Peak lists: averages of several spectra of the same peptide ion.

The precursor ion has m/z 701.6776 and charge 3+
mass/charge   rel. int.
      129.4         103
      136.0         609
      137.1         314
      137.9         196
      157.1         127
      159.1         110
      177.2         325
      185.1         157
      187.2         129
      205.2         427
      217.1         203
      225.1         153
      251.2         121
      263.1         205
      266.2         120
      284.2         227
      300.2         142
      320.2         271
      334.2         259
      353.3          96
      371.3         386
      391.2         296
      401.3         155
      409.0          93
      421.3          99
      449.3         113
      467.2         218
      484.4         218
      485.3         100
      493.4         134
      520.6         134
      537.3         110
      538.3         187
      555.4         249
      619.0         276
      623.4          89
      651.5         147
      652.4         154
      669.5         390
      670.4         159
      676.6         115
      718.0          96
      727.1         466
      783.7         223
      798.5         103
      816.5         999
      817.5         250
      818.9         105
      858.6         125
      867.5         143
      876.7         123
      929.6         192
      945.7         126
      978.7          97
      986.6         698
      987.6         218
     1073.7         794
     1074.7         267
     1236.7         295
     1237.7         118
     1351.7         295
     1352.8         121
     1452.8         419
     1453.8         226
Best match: FGFDAITDYSGIFNALSHK, probability 0.99
Mods: none | Bond coverage: 17 of 18
Assigned peaks: imm. Y at 136.0; a2+ at 177.2; b2-H2O+ at 187.2; b2+ at 205.2; y2-H2O+ at 266.2; y2+ at 284.2; b3-H2O+ at 334.2; y3-H2O+ at 353.3; y3+ at 371.3; y7++ at 409.0; b4-H2O+ at 449.3; b4+ at 467.2; y4+ at 484.4; y10++ or y5-H2O+ at 537.3; b5+ at 538.3; y5+ at 555.4; y11++ at 619.0; a6+ at 623.4; b6+ or y6-H2O+ at 651.5; y6-NH3+ at 652.4; y6+ at 669.5; y6+ iso1 at 670.4; y12++ at 676.6; b13++ or y13-H2O++ at 718.0; y13++ at 727.1; y14++ at 783.7; y7-H2O+ at 798.5; y7+ at 816.5; y7+ iso1 at 817.5; y15++ at 818.9; y16++ at 876.7; y8+ at 929.6; y18++ at 978.7; y9+ at 986.6; y9+ iso1 at 987.6; y10+ at 1073.7; y10+ iso1 at 1074.7; y11+ at 1236.7; y11+ iso1 at 1237.7; y12+ at 1351.7; y12+ iso1 at 1352.8; y13+ at 1452.8; y13+ iso1 at 1453.8

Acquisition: This one is from Zea mays. Precursors were fragmented using HCD. Expect fragment mass errors of up to 0.5 m/z.